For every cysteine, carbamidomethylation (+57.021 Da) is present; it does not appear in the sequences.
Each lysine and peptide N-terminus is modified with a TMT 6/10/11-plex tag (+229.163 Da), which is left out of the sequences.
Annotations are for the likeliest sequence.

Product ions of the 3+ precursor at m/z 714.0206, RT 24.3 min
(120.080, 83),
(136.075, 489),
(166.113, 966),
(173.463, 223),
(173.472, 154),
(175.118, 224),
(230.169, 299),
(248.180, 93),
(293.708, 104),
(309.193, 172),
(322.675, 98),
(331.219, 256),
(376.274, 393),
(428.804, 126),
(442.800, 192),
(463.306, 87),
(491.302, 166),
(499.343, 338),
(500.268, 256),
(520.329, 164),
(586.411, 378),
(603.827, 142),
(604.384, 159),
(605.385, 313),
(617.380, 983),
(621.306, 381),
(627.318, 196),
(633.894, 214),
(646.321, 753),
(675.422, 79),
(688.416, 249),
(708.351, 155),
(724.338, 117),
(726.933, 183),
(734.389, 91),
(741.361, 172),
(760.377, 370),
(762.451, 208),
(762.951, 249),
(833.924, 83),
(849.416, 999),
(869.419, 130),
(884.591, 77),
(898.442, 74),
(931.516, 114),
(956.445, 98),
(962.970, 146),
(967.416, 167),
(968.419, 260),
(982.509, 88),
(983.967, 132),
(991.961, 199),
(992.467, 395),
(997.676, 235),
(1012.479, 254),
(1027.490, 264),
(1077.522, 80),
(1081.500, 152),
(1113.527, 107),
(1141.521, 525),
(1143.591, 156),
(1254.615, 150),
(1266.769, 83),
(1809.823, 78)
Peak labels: {"y1 +R": 175.118, "y2 +R": 331.219, "y2++": 166.113, "y5++ +PTD": 322.675, "y8++ +LQN": 500.268, "y10++ +YE": 646.321, "y12++ +LD": 760.377, "b3 +FED": 621.306, "b4 +L": 734.389, "b5 +D": 849.416, "b6 +Y": 1012.479, "b7 +E": 1141.521, "b8 +L": 1254.615, "b13": 1809.823, "y5-NH3": 627.318, "y6-NH3": 741.361, "y7-NH3": 869.419, "y8-NH3": 982.509, "a7": 1113.527, "precursor-NH3+++": 708.351, "Imm-F": 120.080, "Imm-Y": 136.075, "whole tag": 230.169}
Assignment: FEDLDYELQNPTDRR (secure, 99%)
PTMs: only the fixed ones
Elemental formula: C90[13C]4H143N24[15N]O32
Intensity explained: 46%
Backbone bonds with an ion: 9 of 14
Protein match: Carbamoyl phosphate synthase arginine-specific large chain, mitochondrial (CTHT_0009410, G0S0B3)
Residues: 494-508
Taxon: Chaetomium thermophilum
Precursor neutral mass: 2139.040 Da
Stretches of unproven order: F1-D3, Q9-N10, P11-D13

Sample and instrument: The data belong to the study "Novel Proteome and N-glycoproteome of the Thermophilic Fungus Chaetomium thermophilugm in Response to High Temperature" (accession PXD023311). Species: Thermochaetoides thermophila. The sample: strain: CGMCC 3.17990; material: mycelium; medium: CCM medium; time: 3 days growth; temperature: 30, 50 and 55 °C mixed in one TMT set; fraction: 6. Digest: trypsin. Acquired on Q Exactive Plus with HCD.